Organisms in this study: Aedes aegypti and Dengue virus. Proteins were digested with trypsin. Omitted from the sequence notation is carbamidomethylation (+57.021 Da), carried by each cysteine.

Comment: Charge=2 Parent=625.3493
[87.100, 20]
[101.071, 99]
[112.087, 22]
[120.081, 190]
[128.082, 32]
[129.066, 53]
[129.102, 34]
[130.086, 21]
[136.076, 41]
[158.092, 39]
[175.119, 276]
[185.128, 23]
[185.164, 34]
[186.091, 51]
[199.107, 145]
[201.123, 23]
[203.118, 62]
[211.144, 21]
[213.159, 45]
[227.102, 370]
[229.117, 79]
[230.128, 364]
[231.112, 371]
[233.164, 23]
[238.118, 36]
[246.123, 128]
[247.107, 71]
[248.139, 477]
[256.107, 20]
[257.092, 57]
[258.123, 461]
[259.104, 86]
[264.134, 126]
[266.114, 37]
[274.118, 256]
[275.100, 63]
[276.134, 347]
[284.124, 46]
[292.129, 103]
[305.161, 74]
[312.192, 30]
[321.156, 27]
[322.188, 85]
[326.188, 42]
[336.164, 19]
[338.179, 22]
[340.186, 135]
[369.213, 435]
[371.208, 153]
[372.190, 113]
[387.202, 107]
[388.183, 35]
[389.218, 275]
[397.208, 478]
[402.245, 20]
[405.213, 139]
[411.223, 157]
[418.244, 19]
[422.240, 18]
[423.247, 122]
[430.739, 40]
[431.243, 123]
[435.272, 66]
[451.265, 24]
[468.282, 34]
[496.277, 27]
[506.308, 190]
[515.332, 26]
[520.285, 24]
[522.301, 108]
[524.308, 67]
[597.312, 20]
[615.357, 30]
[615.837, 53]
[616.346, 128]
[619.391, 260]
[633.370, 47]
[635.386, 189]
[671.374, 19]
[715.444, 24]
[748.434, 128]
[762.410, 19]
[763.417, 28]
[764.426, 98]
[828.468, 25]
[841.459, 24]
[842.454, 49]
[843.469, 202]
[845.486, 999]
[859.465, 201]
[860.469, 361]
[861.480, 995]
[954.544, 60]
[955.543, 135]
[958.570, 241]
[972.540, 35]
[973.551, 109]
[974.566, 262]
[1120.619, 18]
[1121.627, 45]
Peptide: QFLP(+15.99)EIAIFR
ID confidence: more likely than not, 70%
Alternatives: something else, less likely, 30%
Peak annotations:
101.071,a1+
112.087,imm. R-NH3
120.081,imm. F
158.092,y1-NH3+
175.119,y1+
248.139,a2+
258.123,b2-H2O+
276.134,b2+
305.161,y2-NH3+
322.188,y2+
371.208,b3-H2O+
372.190,b3-NH3+
389.218,b3+
418.244,y3-NH3+
422.240,y7-H2O++
431.243,y7++
435.272,y3+
506.308,y4+
616.346,p-H2O++
619.391,y5+
748.434,y6+
843.469,y7-H2O+
861.480,y7+
974.566,y8+
1121.627,y9+